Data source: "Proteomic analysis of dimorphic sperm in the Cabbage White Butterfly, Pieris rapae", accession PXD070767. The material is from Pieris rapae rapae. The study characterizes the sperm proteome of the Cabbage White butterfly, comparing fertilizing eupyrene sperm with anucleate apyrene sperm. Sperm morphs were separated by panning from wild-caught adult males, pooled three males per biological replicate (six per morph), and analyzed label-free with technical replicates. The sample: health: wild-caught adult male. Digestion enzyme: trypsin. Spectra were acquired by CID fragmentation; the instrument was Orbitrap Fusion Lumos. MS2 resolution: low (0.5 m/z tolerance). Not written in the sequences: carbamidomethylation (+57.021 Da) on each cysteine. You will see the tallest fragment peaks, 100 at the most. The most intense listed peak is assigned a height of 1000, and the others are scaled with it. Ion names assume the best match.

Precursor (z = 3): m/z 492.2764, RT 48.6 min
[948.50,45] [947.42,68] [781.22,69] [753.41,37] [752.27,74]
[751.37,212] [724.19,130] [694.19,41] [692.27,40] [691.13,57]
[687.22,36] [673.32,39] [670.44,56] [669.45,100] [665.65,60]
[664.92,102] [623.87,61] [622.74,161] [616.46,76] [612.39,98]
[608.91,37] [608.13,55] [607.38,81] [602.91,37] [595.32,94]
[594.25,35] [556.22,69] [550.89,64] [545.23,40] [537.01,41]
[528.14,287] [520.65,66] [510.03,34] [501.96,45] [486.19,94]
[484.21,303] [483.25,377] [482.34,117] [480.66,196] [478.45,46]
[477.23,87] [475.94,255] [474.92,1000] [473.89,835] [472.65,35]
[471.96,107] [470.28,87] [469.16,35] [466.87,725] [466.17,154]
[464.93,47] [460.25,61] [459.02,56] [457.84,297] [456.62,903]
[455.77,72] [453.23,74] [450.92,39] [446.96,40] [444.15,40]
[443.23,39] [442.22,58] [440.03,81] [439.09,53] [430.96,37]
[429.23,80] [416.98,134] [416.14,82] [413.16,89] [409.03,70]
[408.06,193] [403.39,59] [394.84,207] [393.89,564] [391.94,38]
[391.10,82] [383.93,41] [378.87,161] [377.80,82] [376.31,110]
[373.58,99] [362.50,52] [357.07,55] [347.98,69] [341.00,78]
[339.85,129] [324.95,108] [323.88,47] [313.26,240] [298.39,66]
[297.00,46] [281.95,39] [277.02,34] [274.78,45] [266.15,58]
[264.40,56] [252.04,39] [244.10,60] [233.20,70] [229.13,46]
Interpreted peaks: 244.10 is y2; 357.07 is y3; 595.32 is y5; 751.37 is y7; 376.31 is y7++; 947.42 is y9; 473.89 is y9++; 612.39 is y11++; 669.45 is y12++; 252.04 is b2; 528.14 is b4; 313.26 is b5++; 724.19 is b6; 781.22 is b7; 391.10 is b7++; 373.58 is b10+++; 664.92 is b12++; 486.19 is parent-H2O+++; 752.27 is y7 M+1; 948.50 is y9 M+1
Proposed peptide: HNIYPVGVHTLPK
Reliability: toss-up
Also possible: HNLYPVGVHTLPK, toss-up
Mass alone cannot separate the I and L versions.
Measured neutral mass: 1473.807 Da